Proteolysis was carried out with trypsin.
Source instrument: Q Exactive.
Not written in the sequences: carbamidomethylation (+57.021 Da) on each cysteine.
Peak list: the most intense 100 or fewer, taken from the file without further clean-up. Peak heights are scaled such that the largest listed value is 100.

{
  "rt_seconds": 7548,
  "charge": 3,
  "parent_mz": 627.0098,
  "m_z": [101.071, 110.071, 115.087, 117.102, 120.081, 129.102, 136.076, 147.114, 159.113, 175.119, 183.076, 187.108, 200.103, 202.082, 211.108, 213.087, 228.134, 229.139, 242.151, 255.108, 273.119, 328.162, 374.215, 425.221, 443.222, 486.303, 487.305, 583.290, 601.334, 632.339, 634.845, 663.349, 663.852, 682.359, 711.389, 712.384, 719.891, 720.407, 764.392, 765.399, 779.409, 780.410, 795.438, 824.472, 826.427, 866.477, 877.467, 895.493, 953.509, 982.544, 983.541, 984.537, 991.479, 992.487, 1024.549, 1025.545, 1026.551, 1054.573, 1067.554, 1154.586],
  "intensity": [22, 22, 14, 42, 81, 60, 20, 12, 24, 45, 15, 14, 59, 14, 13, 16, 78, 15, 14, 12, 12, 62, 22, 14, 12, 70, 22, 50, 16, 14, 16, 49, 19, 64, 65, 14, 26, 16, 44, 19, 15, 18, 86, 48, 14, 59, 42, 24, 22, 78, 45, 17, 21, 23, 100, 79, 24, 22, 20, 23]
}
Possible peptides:
1. AQQLLGGSAASALSHLAQR, confident
Chemical formula: C79H135N27O26
Monoisotopic mass: 1878.0072 Da
Precursor mass error: +0.2 ppm
Annotation:
internal-LGG	228.134
y9	982.544
y6	711.389
b3	328.162
b2	200.103
y14^2	663.349
y7	824.472
y1	175.119
y9 iso1	983.541
y15^2	719.891
immonium H	110.071
y3	374.215
immonium Q	101.071
y14^2 iso1	663.852
b17-17^2	780.410
y9 iso2	984.537
y13^2	634.845
internal-LGG iso1	229.139
b2-17	183.076
internal-GGS	202.082
internal-GGSA	273.119